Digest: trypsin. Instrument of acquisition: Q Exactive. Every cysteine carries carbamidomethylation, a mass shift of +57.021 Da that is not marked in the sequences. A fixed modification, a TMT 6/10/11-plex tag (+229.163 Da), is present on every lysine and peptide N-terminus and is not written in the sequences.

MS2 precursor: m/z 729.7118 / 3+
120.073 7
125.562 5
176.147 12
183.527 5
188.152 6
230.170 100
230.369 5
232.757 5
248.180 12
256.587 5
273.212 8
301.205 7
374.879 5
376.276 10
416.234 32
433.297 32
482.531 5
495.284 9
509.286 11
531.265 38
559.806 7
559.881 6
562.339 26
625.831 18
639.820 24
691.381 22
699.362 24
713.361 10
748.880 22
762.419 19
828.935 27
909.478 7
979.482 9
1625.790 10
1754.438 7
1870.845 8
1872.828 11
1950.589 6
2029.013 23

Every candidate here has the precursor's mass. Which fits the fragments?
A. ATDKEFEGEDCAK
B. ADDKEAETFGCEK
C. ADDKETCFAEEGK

Choice C (ADDKETCFAEEGK). Matching b and y ions: 2 for A, 6 for B and 16 for C.

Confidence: high
Ion assignments: 230.170 intact tag, 531.265 b3, 433.297 y2, 416.234 b2, 828.935 y10^2, 562.339 y3, 639.820 b7^2, 691.381 y4, 748.880 b9^2, 762.419 y5, 509.286 b5^2, 376.276 y1, 713.361 b8^2, 1625.790 b10, 273.212 a1, 909.478 y6, 559.806 b6^2, 301.205 b1